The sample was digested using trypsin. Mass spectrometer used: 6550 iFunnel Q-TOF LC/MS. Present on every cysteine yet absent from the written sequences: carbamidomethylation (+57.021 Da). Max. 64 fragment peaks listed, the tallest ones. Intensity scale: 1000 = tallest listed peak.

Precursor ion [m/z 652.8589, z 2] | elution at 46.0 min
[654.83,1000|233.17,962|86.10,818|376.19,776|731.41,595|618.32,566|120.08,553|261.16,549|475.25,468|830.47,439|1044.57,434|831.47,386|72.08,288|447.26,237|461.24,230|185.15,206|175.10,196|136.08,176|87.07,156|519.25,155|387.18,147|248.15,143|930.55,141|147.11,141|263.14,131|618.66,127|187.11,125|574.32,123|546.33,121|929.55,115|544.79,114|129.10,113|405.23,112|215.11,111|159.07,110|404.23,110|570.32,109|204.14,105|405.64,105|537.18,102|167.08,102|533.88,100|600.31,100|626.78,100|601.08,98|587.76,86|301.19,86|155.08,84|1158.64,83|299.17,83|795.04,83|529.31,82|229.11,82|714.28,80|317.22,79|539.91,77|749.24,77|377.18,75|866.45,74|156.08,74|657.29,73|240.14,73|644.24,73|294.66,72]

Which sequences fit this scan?
1. FIDVVIVDTAGR	0.99

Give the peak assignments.
  404.23 y4
  519.25 y5
  618.32 y6
  731.41 y7
  830.47 y8
  929.55 y9
  1044.57 y10
  261.16 b2
  376.19 b3
  475.25 b4
  574.32 b5
  600.31 y6-H2O
  570.32 y11-H2O++
  233.17 a2
  447.26 a4
  546.33 a5
  72.08 imm(V)
  86.10 imm(L/I)
  120.08 imm(F)

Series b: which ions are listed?
b2, b3, b4 and b5.

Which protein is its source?
Signal recognition particle protein (ffh, A0A7L9GLW8), residues 183 to 194.

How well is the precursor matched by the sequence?
m/z calculated: 652.8641. Resulting error: -7.9 ppm.